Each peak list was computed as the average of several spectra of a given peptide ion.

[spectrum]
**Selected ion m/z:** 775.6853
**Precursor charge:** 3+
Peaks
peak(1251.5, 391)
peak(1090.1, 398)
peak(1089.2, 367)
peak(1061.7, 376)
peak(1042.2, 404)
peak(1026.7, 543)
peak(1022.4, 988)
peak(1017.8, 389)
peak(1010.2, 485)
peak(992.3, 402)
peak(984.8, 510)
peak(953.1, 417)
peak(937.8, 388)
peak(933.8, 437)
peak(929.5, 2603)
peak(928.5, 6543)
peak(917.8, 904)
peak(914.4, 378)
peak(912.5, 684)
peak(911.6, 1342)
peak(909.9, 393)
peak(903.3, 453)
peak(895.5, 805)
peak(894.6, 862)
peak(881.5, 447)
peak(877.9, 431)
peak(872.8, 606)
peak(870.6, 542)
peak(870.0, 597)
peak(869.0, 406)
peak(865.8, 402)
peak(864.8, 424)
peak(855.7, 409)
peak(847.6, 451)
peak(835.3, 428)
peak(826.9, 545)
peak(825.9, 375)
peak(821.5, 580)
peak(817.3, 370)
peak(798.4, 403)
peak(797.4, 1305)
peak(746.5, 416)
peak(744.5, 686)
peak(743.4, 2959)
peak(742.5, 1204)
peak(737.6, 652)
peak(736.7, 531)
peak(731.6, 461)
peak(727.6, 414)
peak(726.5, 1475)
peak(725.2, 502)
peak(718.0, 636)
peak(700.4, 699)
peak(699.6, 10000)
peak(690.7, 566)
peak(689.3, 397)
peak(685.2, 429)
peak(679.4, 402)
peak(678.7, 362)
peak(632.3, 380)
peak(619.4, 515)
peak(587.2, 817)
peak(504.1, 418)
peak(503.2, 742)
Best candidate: IENDDPLMPFMQDFEDIQK - 0.99
Elemental formula: C102H153N23O35S2 | Calculated monoisotopic mass: 2324.0341 Da
Labelled peaks: 587.2 b5 | 632.3 y5 | 699.6 y11²⁺ | 797.4 b7 | 798.4 b7+i | 821.5 y13²⁺ | 870.0 y14²⁺ | 894.6 y7 | 911.6 b8-NH3 or b15²⁺ | 928.5 b8 | 929.5 b8+i | 1022.4 y8

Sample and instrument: Sample species: Plasmodium falciparum. Note that fragmentation was by CID. Fragment tolerance: 0.5 m/z.